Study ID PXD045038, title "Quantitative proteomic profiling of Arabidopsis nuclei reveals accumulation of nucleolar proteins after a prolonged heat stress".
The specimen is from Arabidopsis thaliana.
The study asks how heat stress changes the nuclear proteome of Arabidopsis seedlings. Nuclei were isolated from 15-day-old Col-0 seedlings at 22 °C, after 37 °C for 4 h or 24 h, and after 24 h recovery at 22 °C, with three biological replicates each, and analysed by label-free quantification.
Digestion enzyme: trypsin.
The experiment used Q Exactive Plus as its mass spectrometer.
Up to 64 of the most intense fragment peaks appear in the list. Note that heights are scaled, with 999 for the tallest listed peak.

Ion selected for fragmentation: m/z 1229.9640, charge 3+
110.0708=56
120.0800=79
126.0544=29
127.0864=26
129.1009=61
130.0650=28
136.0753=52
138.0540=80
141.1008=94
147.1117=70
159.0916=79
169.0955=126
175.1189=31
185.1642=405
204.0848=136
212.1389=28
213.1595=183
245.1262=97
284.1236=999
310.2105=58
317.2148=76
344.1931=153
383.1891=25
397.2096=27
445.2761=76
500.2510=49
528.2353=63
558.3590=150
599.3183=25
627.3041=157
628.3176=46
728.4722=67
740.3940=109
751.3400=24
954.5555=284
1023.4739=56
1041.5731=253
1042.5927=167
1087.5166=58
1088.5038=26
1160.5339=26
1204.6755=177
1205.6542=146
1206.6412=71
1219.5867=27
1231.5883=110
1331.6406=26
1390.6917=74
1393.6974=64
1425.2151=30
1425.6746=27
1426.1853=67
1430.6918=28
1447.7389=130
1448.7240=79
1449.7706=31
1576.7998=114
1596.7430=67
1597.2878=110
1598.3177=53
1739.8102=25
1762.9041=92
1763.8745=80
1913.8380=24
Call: no confident match
Measured neutral mass: 3686.870 Da